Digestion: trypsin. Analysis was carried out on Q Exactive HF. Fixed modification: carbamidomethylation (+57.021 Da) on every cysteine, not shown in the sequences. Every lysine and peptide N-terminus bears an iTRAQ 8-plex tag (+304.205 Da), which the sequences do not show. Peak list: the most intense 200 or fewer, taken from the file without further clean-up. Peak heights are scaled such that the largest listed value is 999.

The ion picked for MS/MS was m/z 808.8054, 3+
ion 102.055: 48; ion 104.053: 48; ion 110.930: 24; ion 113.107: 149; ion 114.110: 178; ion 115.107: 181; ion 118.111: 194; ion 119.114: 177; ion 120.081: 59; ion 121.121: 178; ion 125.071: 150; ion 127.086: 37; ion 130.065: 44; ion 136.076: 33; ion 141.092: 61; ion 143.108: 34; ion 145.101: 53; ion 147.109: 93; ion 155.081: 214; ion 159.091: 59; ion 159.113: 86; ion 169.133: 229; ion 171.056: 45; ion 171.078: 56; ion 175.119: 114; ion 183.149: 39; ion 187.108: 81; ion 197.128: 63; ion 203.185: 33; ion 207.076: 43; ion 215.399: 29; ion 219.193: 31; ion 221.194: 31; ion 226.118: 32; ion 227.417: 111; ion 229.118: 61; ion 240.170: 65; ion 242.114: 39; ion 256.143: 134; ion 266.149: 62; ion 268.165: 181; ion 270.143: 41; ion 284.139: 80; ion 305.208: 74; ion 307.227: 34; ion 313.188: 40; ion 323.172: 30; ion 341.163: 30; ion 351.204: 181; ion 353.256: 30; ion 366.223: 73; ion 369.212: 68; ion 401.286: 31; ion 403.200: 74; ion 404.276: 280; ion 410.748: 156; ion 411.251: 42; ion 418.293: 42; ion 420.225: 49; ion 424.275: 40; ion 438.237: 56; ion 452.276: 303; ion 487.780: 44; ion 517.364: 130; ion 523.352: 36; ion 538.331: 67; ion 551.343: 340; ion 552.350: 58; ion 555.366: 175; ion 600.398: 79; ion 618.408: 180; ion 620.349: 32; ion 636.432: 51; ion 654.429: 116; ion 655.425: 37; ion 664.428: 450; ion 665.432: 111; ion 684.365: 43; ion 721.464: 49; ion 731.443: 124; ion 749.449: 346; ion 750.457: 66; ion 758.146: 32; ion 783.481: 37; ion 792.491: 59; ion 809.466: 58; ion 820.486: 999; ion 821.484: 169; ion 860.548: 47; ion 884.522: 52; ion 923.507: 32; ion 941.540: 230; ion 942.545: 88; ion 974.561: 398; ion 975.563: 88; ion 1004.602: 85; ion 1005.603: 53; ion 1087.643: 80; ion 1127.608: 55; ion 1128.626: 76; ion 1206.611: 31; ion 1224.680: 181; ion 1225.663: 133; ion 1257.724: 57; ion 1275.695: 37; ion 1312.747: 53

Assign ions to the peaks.
175.119	y1+ +R
401.286	y3+ +LI
555.366	y5+ +PG
654.429	y6+ +V
783.481	y7+ +E
884.522	y8+ +T
941.540	y9+ +G
1127.608	y10+ +W
1224.680	y11+ +P
452.276	b1+ +F
551.343	b2+ +V
664.428	b3+ +L
860.548	b5+ +PV
1004.602	b7+ +SG
538.331	y5-NH3+
523.352	a2+
636.432	a3+
242.114	int. SGP
268.165	int. PGL
341.163	int. PWG
351.204	int. GPVP
438.237	int. PVSGP
102.055	immonium E
159.091	immonium W
113.107	tag reporter
114.110	tag reporter
115.107	tag reporter
118.111	tag reporter
119.114	tag reporter
121.121	tag reporter
552.350	b2+ 13C
665.432	b3+ 13C
942.545	y9+ 13C
1005.603	b7+ 13C

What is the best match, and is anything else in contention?
FVLPVSGPVPWGTEVPGLIR (prob. 0.99)